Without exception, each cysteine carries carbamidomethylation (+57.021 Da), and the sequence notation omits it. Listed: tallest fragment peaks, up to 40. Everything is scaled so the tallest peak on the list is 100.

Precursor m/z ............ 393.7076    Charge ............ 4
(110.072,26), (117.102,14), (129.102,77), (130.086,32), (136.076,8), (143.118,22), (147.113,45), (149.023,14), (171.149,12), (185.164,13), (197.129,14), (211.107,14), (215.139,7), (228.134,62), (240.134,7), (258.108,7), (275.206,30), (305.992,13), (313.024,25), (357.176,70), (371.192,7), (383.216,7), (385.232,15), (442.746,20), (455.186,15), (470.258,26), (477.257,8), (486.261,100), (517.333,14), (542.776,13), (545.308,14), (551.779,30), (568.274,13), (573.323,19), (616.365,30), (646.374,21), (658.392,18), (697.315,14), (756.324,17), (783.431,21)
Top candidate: VQELMSTHELEKK 99%
Modifications: none; Chemical formula: C67H114N18O23S; Error: -0.8 ppm; Share of listed intensity explained: 69%; Bond coverage: 10 of 12; Measured neutral mass: 1570.801 Da; Order taken from the database: V1-Q2, L10-E11
Annotated peaks: 110.072 imm. H, 129.102 y1-H2O, 130.086 y1-NH3, 147.113 y1, 211.107 b2-NH3, 228.134 b2, 258.108 int. QE, 275.206 y2, 357.176 b3, 371.192 int. QEL, 383.216 y6-H2O 2+, 442.746 y7 2+, 455.186 int. STHE, 470.258 b4, 477.257 y8-H2O 2+, 486.261 y8 2+, 517.333 y4, 542.776 y9-H2O 2+, 551.779 y9 2+, 646.374 y5, 783.431 y6

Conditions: organism=Homo sapiens. Enzymatic digestion was performed using trypsin. The technique used to fragment the peptides was HCD.